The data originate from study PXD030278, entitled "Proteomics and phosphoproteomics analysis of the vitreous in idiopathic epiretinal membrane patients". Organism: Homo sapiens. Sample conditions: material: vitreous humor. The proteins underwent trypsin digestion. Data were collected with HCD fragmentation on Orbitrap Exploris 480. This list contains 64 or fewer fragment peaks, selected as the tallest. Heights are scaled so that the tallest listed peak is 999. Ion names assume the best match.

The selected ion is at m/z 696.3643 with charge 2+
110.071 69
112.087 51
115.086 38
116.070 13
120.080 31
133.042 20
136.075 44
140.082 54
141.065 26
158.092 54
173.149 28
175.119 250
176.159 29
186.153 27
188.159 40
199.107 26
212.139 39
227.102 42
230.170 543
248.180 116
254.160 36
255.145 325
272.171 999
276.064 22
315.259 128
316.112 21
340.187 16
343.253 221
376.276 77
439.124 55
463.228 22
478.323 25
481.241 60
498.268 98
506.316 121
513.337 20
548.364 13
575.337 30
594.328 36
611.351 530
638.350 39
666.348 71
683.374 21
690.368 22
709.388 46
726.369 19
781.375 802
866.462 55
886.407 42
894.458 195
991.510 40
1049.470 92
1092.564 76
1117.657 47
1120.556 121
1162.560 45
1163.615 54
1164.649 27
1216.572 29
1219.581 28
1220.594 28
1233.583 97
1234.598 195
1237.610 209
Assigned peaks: immonium R-NH3 112.087 | immonium C(cam) 133.042 | immonium Y 136.075 | y(1)-NH3 158.092 | y(1) 175.119 | internal PE-CO 199.107 | internal PE 227.102 | intact tag 230.170 | y(2)-H2O 254.160 | y(2)-NH3 255.145 | y(2) 272.171 | internal C(+57.02)D 276.064 | a(1) 315.259 | internal LPE 340.187 | b(1) 343.253 | internal YC(+57.02)D 439.124 | a(2) 478.323 | y(4)-NH3 481.241 | y(4) 498.268 | b(2) 506.316 | y(5)-NH3 594.328 | y(5) 611.351 | a(3) 638.350 | b(3) 666.348 | b(4) 781.375 | a(5) 866.462 | y(7) 886.407 | b(5) 894.458 | b(6) 991.510 | y(8) 1049.470 | a(7) 1092.564 | b(7) 1120.556
Putative peptide: (+229.16)-LYC(+57.02)DLPEPR (99%)
Modified residues: a TMT 6/10/11-plex tag on the N-terminus and carbamidomethylation on C3 | Monoisotopic mass: 1390.7118 Da | Error: +1.6 ppm | Explained intensity: 77% | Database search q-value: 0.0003 | From protein: Serotransferrin (TF, P02787) | Location: 154-162 | Measured neutral mass: 1390.714 Da